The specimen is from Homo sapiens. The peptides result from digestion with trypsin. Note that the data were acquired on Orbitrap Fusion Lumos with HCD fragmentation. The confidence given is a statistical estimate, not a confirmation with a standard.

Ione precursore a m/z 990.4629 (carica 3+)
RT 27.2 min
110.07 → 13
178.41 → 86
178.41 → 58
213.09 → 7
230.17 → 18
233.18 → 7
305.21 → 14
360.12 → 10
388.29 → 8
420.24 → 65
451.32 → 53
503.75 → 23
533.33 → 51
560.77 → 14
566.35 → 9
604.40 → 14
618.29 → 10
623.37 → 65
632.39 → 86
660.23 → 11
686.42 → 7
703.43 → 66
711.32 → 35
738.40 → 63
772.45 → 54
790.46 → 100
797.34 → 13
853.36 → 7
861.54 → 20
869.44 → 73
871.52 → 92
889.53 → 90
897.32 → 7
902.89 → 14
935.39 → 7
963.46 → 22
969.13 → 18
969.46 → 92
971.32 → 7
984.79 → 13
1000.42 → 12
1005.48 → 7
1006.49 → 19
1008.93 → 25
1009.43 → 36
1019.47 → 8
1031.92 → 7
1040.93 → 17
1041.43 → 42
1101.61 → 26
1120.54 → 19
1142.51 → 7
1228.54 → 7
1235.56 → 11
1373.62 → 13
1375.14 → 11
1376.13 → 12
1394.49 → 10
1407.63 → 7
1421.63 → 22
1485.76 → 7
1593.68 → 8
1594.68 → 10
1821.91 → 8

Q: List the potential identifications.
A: (tmtpro)-DLVASVPDM(ox)QGDGEDNHMDGDK(tmtpro), very high, 99%

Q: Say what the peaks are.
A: 451.32 [y1], 566.35 [y2], 623.37 [y3], 738.40 [y4], 869.44 [y5], 1006.49 [y6], 503.75 [y6^2], 1120.54 [y7], 560.77 [y7^2], 1235.56 [y8], 618.29 [y8^2], 1421.63 [y10], 711.32 [y10^2], 1593.68 [y12], 797.34 [y12^2], 1040.93 [y16^2], 420.24 [b1], 533.33 [b2], 632.39 [b3], 703.43 [b4], 790.46 [b5], 889.53 [b6], 1101.61 [b8], 1008.93 [y16-64^2], 1031.92 [y16-18^2], 772.45 [b5-18], 871.52 [b6-18], 604.40 [a3], 861.54 [a6], 969.13 [prec-64^3], 984.79 [prec-17^3], 213.09 [internal PD], 360.12 [internal PDM(ox)], 660.23 [internal PDM(ox)QGD], 110.07 [imm H], 305.21 [intact tag], 1009.43 [y16-64^2 M+1], 1594.68 [y12 M+1]

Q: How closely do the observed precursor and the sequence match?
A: The computed m/z is 990.4631; the error is therefore -0.2 ppm.